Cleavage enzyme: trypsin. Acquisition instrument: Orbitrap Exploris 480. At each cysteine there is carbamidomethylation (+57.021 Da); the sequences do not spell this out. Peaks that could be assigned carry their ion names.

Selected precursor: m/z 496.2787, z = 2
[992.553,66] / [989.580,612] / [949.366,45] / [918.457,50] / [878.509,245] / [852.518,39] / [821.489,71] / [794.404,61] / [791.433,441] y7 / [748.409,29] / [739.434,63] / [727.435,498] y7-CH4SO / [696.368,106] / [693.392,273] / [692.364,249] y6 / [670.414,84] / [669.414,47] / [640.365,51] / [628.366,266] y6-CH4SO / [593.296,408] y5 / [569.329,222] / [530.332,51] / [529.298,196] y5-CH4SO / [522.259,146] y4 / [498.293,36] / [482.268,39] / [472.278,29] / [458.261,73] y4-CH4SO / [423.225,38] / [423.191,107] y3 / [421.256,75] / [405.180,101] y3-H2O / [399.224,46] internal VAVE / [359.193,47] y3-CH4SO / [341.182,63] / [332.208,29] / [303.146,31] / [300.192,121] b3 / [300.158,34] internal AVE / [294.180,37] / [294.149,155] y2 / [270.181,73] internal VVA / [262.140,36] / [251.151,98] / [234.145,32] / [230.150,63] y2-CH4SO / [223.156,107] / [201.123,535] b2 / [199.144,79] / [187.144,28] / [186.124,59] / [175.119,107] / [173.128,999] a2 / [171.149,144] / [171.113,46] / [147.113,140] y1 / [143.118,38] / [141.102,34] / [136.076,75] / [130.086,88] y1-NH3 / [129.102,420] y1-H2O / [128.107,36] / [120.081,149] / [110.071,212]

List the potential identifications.
TVVVAVEM[+15.9949]K
Est. probability: 99%

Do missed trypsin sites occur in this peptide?
None were missed.